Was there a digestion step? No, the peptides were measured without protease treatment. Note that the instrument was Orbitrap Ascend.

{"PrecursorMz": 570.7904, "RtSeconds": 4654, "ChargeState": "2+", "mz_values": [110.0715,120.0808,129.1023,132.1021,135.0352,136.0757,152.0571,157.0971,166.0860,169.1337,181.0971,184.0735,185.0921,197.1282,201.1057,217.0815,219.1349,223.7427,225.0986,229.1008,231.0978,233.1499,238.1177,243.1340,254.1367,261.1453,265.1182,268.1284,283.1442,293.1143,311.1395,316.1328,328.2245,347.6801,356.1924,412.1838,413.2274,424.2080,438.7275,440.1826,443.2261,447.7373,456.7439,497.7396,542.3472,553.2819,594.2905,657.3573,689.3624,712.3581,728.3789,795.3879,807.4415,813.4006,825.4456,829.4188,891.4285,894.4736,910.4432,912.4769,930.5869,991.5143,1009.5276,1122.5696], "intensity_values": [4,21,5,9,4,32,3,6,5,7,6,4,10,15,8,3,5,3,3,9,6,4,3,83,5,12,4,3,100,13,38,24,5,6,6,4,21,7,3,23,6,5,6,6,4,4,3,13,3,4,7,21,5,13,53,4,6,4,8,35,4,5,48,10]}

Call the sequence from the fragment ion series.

Converting the precursor at m/z 570.7904 (2+) to neutral mass gives 1139.566 Da.

y series read C-terminus first; origin at water plus a proton (19.018):
y1 132.1021: +113.0843 = L/I
y2 219.1349: +87.0328 = S
y3 356.1924: +137.0575 = H
y4 443.2261: +87.0337 = S
y6 657.3573: +214.1312 = a gap (could be L/I + T, in either order)
y8 825.4456: +168.0883 = a gap (could be A + P, in either order)
y9 912.4769: +87.0313 = S
y10 1009.5276: +97.0507 = P
Gap from the last y ion to MH+: 131.05 = M

For the b series, read from the N-terminus and start from a proton (1.007):
b2 229.1008: +228.0935 = a gap (could be D + L/I, or E + V, or M + P, or N + N, in either order)
b3 316.1328: +87.0320 = S

These singly charged ions give only part of the sequence: MPS(168.0883 Da)(214.1312 Da)SHSL. I and L are not distinguished.

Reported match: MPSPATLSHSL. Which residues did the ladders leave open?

Gap 168.0883 -> PA (168.090)
Gap 214.1312 -> TL (214.132)
The peptide's calculated mass is 1139.564 Da.

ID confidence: 0.99
Ions assigned: 132.1021 is y1; 219.1349 is y2; 356.1924 is y3; 443.2261 is y4; 657.3573 is y6; 825.4456 is y8; 413.2274 is y8++; 912.4769 is y9; 456.7439 is y9++; 1009.5276 is y10; 229.1008 is b2; 316.1328 is b3; 807.4415 is y8-H2O; 894.4736 is y9-H2O; 447.7373 is y9-H2O++; 991.5143 is y10-H2O; 201.1057 is a2; 110.0715 is Imm-H